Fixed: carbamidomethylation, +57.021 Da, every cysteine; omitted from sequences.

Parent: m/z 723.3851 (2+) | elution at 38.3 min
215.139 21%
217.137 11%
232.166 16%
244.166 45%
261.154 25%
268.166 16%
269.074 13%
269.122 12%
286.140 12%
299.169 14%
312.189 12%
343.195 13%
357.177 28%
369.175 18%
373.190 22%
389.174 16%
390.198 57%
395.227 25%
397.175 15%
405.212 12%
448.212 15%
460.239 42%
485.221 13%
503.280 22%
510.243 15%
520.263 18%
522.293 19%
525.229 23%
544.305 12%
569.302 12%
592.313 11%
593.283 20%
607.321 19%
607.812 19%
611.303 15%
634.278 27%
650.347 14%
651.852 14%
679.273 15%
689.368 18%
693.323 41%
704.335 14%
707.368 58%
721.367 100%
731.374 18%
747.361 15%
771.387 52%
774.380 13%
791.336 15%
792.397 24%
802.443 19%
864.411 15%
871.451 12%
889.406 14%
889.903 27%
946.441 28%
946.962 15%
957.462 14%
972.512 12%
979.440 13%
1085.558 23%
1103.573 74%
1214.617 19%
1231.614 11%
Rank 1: TLQPTIVSASWDK
Estimated probability: 65%
Could also be: n/a
Measured neutral mass: 1444.756 Da
What each peak is: {"b2": 215.139, "PTI internal": 312.189, "b3": 343.195, "y3": 448.212, "y11-18^2+": 607.321, "y11-17^2+": 607.812, "y6": 693.323, "y7-18": 774.380, "y7": 792.397, "y10-18": 1085.558, "y10": 1103.573, "y11-17": 1214.617, "y11": 1231.614}

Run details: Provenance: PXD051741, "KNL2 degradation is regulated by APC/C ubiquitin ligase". Sample source (organism): Arabidopsis thaliana. Sample conditions: extract: IgG bead affinity purification, in-gel tryptic digest. Digestion of the proteins employed trypsin. Spectrometer: maXis.